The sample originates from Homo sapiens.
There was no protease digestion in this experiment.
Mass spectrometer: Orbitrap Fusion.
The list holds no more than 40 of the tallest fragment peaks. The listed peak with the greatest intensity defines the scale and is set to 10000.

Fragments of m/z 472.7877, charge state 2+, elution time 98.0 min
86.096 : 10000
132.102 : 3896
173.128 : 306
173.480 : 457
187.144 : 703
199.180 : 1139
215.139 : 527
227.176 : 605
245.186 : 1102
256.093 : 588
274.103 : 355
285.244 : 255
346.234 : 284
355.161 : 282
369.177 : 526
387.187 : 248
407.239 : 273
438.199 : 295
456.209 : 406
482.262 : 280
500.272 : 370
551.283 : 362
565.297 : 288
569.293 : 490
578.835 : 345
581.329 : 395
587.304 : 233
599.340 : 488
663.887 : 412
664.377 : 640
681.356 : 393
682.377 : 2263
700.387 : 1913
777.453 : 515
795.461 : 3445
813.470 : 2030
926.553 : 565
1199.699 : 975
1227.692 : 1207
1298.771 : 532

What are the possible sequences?
LLDGTVTLI
Assignment confidence: very high, 99%
Other possibilities: none

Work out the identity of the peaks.
86.096 imm. L/I, 132.102 y_1, 795.461 b_8-H2O, 682.377 b_7-H2O, 813.470 b_8, 700.387 b_7, 199.180 a_2, 245.186 y_2, 187.144 int. TL-CO, 227.176 b_2, 256.093 int. DGT-H2O, 215.139 int. TL, 599.340 b_6, 581.329 b_6-H2O, 500.272 b_5, 274.103 int. DGT, 346.234 y_3, 482.262 b_5-H2O, 387.187 int. LDGT

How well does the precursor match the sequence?
The deviation from the calculated m/z of 472.7868 is +2.0 ppm.

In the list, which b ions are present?
b2, b5, b6, b7 and b8.

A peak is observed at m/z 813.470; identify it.
The identity of the m/z 813.470 peak is b_8: the first 8 residues (LLDGTVTL), charge 1+.